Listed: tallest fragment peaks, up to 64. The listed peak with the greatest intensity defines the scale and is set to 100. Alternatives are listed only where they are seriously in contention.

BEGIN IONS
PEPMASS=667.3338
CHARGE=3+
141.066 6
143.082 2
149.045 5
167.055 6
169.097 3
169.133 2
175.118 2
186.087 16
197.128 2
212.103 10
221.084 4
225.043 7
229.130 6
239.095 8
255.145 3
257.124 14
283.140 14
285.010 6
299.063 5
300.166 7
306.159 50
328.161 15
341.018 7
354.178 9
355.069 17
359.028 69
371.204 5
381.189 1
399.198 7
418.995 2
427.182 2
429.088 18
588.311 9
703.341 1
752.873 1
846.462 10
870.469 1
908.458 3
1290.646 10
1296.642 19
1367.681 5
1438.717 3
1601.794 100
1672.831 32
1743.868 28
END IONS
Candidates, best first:
- GGAAAAPVDDTIDVGRLDMR (prob. 0.99)
Modified residues: none | Elemental formula: C82H138N26O30S | Calculated mass: 1998.9793 Da | Mass error: +0.1 ppm | Explained intensity: 59% | Taxon: Caenorhabditis elegans | Measured neutral mass: 1998.980 Da
Identified fragments:
- int(AA), 143.082
- int(AP), 169.097
- int(PV-CO), 169.133
- y1+, 175.118
- b3+, 186.087
- int(PV), 197.128
- a4+, 229.130
- b4+, 257.124
- a5+, 300.166
- y2+, 306.159
- b5+, 328.161
- a6+, 371.204
- b6-H2O+, 381.189
- b6+, 399.198
- int(PVDD), 427.182
- y10++, 588.311
- y12++, 703.341
- y13++, 752.873
- y7+, 846.462
- y11+, 1290.646
- y14+, 1601.794
- y15+, 1672.831
- y16+, 1743.868

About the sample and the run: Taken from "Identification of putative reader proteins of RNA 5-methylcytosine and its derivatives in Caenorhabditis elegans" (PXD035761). Taxonomy: Caenorhabditis elegans. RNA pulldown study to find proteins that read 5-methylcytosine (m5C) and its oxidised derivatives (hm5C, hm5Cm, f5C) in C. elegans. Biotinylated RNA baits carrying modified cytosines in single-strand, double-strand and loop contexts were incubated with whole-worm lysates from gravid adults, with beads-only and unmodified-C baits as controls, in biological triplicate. Experimental condition: material: whole worm lysate, RNA bait pulldown; time: gravid adult; medium: NGM plates with E. coli HB101. Proteins were proteolysed with trypsin. The instrument in this experiment was Q Exactive. Multiply charged fragments may be listed at their singly charged m/z, since the data were charge-deconvoluted.